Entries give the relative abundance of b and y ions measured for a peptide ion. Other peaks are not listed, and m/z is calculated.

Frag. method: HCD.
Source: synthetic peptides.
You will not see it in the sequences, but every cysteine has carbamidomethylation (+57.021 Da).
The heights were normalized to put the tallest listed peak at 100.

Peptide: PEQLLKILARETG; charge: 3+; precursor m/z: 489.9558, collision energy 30
227.103   18% (b(2))
355.161   34% (b(3))
380.222   4% (y(7)++)
411.758   13% (b(7)++)
444.269   8% (y(8)++)
462.231   6% (y(4))
468.245   38% (b(4))
533.268   48% (y(5))
581.329   21% (b(5))
621.382   12% (y(11)++)
646.352   100% (y(6))
685.904   28% (y(12)++)
709.424   9% (b(6))
759.436   55% (y(7))
822.508   3% (b(7))
887.531   15% (y(8))
1000.615   5% (y(9))

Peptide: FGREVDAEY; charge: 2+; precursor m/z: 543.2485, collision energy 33
182.081   89% (y(1))
311.124   2% (y(2))
352.672   10% (b(6)++)
361.198   4% (b(3))
388.190   4% (b(7)++)
452.712   3% (b(8)++)
490.241   8% (b(4))
589.309   11% (b(5))
704.336   100% (b(6))
775.373   65% (b(7))
904.416   80% (b(8))
938.421   2% (y(8))

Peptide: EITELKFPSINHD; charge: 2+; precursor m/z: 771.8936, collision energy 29
243.134   22% (b(2))
271.104   63% (y(2))
344.182   18% (b(3))
385.147   40% (y(3))
473.224   39% (b(4))
586.308   25% (b(5))
650.830   42% (y(11)++)
682.315   100% (y(6))
829.384   72% (y(7))
861.472   42% (b(7))
957.479   49% (y(8))
1070.563   34% (y(9))
1272.683   21% (b(11))
1300.653   29% (y(11))

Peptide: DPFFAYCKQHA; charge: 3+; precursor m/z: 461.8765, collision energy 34
213.087   33% (b(2))
227.114   72% (y(2))
242.137   2% (y(4)++)
322.153   19% (y(5)++)
355.172   17% (y(3))
360.155   13% (b(3))
403.684   62% (y(6)++)
439.203   83% (y(7)++)
483.267   38% (y(4))
507.224   3% (b(4))
512.737   100% (y(8)++)
515.229   3% (b(8)++)
578.261   7% (b(5))
586.271   44% (y(9)++)
634.798   2% (y(10)++)
643.298   63% (y(5))
741.324   7% (b(6))
806.361   55% (y(6))
877.398   50% (y(7))
1024.467   8% (y(8))
1171.535   2% (y(9))